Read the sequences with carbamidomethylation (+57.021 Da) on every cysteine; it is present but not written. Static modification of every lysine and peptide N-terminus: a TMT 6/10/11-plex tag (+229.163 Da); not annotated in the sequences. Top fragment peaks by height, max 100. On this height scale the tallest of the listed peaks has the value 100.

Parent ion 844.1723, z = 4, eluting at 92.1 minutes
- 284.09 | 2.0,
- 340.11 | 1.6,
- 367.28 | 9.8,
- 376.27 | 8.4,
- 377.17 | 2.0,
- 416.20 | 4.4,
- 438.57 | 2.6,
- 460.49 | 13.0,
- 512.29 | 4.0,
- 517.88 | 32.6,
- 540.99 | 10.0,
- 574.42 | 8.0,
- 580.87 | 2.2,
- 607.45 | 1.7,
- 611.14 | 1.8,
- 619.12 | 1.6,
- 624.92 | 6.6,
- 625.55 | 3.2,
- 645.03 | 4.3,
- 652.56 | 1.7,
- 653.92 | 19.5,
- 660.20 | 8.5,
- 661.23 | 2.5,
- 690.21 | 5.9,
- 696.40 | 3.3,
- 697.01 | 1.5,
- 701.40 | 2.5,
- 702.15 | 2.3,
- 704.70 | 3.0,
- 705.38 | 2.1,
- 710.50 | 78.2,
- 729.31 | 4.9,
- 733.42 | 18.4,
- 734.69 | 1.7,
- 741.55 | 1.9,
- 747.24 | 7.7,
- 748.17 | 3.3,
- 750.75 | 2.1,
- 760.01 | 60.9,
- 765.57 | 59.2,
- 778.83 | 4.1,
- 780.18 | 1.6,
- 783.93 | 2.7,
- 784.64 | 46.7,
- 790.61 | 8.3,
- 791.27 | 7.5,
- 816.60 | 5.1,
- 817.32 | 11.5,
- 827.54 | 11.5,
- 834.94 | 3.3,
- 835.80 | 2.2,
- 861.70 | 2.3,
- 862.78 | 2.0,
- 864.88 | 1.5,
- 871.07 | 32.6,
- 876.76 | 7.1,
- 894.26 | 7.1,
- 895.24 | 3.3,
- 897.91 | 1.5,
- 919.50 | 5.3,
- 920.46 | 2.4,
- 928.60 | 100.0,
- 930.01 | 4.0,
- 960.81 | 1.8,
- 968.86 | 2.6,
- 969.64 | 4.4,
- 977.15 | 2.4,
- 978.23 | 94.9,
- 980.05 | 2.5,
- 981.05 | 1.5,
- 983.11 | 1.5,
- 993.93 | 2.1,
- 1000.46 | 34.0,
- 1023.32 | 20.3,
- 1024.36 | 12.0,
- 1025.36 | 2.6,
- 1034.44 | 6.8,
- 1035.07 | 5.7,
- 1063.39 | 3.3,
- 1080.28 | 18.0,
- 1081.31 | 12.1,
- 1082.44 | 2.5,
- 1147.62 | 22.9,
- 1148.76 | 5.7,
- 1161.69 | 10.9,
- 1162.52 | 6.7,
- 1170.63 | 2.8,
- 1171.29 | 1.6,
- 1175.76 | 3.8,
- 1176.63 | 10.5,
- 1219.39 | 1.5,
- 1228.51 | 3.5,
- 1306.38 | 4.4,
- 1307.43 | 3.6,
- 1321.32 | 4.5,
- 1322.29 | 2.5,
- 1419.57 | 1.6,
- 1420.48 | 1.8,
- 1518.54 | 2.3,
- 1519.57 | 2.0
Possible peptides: {"ADPFSFEGPEIVDCDGCTIDWKK": "99%"}
Modified residues: only the fixed ones
Chemical formula: C142[13C]12H232N31[15N]3O46S2
Theoretical neutral mass: 3372.6615 Da
Precursor error: -0.4 ppm
Explained intensity: 78%
Bonds covered: 16 of 22
Protein match: Nucleosome assembly protein 1-like 4 (Nap1l4, Q78ZA7)
Protein positions: 234-256
Species: Mus musculus
Observed mass: 3372.660 Da
What each peak is: 367.28: y2++, 376.27: y1, 377.17: y1 13C, 416.20: b2, 460.49: y3++, 517.88: y4++, 540.99: b8++, 574.42: y5++, 624.92: y6++, 653.92: b10++, 660.20: b4, 661.23: b4 13C, 710.50: b11++, 729.31: b5-H2O, 733.42: y2, 747.24: b5, 748.17: b5 13C, 760.01: b12++, 765.57: y15+++, 784.64: y16+++, 817.32: b13++, 827.54: y17+++, 871.07: y10++, 894.26: b6, 895.24: b6 13C, 919.50: y3, 920.46: y3 13C, 928.60: y11++, 978.23: y12++, 1023.32: b7, 1024.36: b7 13C, 1080.28: b8, 1081.31: b8 13C, 1147.62: y5 or y15++, 1161.69: b19-H2O++, 1170.63: b19++, 1306.38: b10, 1307.43: b10 13C, 1419.57: b11, 1518.54: b12, 1519.57: b12 13C

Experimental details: The sample is from Mus musculus. The enzyme used for digestion was trypsin. Method used for fragmentation: CID. Fragment masses are of low resolution, good to about 0.5 m/z.